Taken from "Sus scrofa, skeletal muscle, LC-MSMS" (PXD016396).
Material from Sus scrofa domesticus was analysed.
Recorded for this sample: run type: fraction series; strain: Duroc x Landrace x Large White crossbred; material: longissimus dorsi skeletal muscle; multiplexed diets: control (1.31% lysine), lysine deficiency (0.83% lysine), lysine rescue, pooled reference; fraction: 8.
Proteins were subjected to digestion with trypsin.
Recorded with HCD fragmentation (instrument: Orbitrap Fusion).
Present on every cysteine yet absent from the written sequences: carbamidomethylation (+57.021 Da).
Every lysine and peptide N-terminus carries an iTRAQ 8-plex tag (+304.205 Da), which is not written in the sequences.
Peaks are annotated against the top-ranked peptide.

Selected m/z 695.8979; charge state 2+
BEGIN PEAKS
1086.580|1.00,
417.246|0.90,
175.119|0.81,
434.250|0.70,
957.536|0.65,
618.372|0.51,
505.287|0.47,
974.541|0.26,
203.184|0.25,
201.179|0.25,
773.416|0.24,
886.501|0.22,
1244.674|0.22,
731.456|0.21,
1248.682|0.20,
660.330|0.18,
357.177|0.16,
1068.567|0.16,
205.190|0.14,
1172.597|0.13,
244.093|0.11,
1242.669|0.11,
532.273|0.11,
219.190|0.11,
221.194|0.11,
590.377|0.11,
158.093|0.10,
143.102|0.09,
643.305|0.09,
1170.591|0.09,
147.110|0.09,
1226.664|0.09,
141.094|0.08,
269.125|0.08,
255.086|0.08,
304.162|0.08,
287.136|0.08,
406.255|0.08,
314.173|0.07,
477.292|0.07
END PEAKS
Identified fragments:
158.093 y1-NH3
175.119 y1
244.093 internal QD
287.136 y2-NH3
304.162 y2
357.177 internal IQD
406.255 a1
417.246 y3
434.250 b1
477.292 a2
505.287 b2
532.273 y4
590.377 a3
618.372 b3
643.305 y5-NH3
660.330 y5
731.456 b4
773.416 y6
886.501 y7
957.536 y8
974.541 b6
Likeliest peptide: EALIQDLER
ID confidence: confident
Chemical formula: C53[13C]7H103N16[15N]O20
Precursor mass error: +3.0 ppm
Matched intensity: 65%
Backbone bonds with an ion: 8 of 8
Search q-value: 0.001
Observed mass: 1389.781 Da